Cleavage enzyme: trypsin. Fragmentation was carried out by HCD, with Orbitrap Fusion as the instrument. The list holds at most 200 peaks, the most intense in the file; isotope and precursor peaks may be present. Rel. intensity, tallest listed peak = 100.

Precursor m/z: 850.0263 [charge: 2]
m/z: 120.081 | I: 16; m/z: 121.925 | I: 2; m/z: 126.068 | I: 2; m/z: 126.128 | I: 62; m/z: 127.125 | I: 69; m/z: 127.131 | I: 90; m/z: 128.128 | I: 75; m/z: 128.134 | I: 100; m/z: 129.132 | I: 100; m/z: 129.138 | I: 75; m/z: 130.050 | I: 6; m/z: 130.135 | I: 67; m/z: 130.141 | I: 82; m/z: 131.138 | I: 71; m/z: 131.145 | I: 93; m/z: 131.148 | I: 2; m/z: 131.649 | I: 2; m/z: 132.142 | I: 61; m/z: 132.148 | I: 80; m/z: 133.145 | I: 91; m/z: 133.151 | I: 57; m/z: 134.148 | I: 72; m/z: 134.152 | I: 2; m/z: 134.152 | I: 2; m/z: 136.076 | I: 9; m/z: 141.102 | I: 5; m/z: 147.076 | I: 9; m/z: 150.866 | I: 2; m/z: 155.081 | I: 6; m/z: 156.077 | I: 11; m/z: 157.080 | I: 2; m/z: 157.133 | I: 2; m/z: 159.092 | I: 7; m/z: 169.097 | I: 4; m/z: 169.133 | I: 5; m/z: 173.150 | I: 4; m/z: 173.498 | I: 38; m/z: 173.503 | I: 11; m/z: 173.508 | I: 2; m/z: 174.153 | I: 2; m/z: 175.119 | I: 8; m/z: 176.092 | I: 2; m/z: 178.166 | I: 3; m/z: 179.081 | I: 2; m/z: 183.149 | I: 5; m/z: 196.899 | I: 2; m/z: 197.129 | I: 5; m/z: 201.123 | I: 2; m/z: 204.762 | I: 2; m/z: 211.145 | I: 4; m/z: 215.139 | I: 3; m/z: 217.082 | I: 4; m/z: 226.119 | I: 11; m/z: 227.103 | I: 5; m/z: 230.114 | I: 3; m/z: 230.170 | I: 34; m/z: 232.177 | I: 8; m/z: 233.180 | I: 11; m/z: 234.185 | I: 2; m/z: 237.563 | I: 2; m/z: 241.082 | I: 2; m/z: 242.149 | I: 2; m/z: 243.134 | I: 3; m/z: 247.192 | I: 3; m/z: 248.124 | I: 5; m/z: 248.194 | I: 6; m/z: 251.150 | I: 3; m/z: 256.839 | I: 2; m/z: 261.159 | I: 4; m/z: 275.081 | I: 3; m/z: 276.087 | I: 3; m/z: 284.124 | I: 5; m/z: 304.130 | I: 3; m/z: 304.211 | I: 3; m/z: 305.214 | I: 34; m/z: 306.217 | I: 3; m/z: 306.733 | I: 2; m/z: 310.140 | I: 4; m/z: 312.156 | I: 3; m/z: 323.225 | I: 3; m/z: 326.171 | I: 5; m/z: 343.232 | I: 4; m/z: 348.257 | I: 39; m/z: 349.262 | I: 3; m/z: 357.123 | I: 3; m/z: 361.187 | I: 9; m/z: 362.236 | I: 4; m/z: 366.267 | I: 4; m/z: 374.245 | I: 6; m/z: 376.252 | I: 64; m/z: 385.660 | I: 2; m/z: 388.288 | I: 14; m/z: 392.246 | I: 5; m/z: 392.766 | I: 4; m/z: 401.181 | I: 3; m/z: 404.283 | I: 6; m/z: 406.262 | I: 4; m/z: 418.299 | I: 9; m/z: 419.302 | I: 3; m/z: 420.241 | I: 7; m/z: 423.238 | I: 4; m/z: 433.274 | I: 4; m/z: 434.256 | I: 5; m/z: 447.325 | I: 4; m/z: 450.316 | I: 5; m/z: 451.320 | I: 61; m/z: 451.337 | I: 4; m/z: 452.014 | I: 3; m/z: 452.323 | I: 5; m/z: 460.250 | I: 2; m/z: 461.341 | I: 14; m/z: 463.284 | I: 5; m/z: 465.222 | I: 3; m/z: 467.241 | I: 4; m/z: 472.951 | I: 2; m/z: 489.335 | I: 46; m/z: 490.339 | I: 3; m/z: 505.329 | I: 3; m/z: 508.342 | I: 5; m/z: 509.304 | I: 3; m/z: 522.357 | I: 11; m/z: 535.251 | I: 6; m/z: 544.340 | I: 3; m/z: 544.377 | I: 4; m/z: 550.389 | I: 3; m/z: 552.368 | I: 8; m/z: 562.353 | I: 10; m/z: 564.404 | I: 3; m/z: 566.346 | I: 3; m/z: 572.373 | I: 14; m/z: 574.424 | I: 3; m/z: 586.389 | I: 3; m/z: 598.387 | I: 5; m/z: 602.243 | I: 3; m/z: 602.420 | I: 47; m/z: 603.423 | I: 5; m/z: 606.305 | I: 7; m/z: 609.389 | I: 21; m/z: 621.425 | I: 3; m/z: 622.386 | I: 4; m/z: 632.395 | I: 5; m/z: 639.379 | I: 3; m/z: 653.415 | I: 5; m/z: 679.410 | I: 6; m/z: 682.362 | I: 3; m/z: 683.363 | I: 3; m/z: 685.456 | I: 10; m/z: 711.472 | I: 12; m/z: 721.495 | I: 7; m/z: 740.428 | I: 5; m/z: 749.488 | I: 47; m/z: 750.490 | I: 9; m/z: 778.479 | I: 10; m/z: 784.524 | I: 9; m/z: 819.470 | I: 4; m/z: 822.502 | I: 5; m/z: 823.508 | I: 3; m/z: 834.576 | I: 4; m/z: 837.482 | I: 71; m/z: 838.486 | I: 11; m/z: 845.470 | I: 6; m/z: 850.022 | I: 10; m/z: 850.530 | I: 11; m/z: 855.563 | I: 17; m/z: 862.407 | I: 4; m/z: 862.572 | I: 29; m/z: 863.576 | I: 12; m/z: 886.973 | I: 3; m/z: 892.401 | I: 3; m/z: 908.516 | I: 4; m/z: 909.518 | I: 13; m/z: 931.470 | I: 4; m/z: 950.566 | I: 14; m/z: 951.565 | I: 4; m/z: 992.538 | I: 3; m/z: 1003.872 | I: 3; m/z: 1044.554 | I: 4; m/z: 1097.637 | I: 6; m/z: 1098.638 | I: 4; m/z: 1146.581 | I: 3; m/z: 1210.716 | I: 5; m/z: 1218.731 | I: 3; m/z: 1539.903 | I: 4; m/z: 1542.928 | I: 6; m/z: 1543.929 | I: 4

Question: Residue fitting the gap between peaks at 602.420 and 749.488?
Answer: The gap equals 147.068 and corresponds to phenylalanine (F), which has a residue mass of 147.068.

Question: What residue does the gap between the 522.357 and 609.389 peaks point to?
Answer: Observed 87.032, residue mass 87.032, matched to serine (S).

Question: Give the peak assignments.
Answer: 451.320 y1, 522.357 y2, 609.389 y3, 740.428 y4, 837.482 y5, 950.566 y6, 1097.637 y7, 1210.716 y8, 376.252 b1, 489.335 b2, 602.420 b3, 749.488 b4, 862.572 b5, 505.329 y2-NH3, 819.470 y5-H2O, 348.257 a1, 461.341 a2, 574.424 a3, 721.495 a4, 834.576 a5, 850.022 precursor++, 183.149 internal LP-CO, 211.145 internal LP, 261.159 internal LF, 374.245 internal ILF, 120.081 F immonium, 305.214 tag ion, 126.128 tag reporter, 127.125 tag reporter, 127.131 tag reporter, 128.128 tag reporter, 128.134 tag reporter, 129.132 tag reporter, 129.138 tag reporter, 130.135 tag reporter, 130.141 tag reporter, 131.138 tag reporter, 131.145 tag reporter, 131.148 tag reporter, 132.142 tag reporter, 132.148 tag reporter, 133.145 tag reporter, 133.151 tag reporter, 134.148 tag reporter, 134.152 tag reporter, 134.152 tag reporter, 306.217 tag ion isotope, 349.262 a1 isotope, 452.323 y1 isotope, 490.339 b2 isotope, 603.423 b3 isotope, 750.490 b4 isotope, 838.486 y5 isotope, 850.530 precursor++ isotope, 863.576 b5 isotope, 951.565 y6 isotope, 1098.638 y7 isotope

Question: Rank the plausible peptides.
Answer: (tmtpro)-AILFLPMSAK(tmtpro)
Conf.: 0.99